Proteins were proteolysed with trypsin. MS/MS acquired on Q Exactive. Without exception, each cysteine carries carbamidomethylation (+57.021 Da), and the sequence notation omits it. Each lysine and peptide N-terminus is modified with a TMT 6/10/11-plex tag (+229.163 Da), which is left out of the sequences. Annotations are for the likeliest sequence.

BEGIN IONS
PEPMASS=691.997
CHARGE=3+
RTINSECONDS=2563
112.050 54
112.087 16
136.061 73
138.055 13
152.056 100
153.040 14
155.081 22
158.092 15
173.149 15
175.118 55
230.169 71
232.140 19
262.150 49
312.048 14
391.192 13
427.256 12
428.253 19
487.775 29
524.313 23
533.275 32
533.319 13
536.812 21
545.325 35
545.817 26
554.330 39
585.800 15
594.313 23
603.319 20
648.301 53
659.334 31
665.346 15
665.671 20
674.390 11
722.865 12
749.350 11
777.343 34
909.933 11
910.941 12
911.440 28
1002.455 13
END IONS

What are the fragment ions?
- 175.118: y1 +R
- 262.150: y2 +S
- 391.192: y3 +E
- 487.775: y6²⁺ +PKE
- 533.275: b3 +TSD
- 648.301: b4 +D
- 777.343: b5 +E
- 158.092: y1-NH3
- 1002.455: b8-H3PO4
- 749.350: a5
- 659.334: precursor-H3PO4³⁺
- 112.087: R-NH3 immonium
- 230.169: intact tag

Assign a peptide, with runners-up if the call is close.
TSDDEVGS[Phospho]PKEESR
Estimated confidence: confident, 99%
Other candidates: none in contention

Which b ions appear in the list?
b3, b4 and b5.

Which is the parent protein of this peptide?
Aftiphilin (AFTPH, Q6ULP2), residues 375 to 388.